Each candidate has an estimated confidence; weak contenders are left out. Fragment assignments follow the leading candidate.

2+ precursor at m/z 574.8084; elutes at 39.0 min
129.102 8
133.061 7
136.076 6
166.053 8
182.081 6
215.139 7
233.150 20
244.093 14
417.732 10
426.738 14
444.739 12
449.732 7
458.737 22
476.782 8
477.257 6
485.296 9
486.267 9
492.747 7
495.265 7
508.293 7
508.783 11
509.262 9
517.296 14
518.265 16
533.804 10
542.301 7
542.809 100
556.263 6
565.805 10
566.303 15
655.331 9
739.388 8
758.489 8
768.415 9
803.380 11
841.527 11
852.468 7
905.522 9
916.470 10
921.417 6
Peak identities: [(233.150, "y2"), (758.489, "y6"), (905.522, "y7"), (517.296, "y8++"), (244.093, "b2"), (803.380, "b6"), (916.470, "b7"), (458.737, "b7++"), (509.262, "b8++"), (215.139, "y2-H2O"), (841.527, "y7-CH4SO"), (485.296, "y8-CH4SO++"), (508.293, "y8-H2O++"), (508.783, "y8-NH3++"), (739.388, "b6-CH4SO"), (852.468, "b7-CH4SO"), (449.732, "b7-H2O++"), (542.809, "parent-CH4SO++"), (565.805, "parent-H2O++")]
Leading candidate: DQM(+15.99)QRKLTL 0.99
Mods: oxidation on M3; Cleavages seen: 6 of 8; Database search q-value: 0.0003; Precursor neutral mass: 1147.602 Da; Residues the ladder does not order: Q4-K6

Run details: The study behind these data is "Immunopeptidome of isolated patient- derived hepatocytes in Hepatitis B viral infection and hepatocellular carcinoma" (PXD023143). Species: Homo sapiens. Conditions of this sample: extract: HLA-I bound peptides (immunoprecipitation). Take into account that no protease digestion was applied to these peptides. For these measurements the instrument was Orbitrap Fusion Lumos and fragmentation was done by HCD.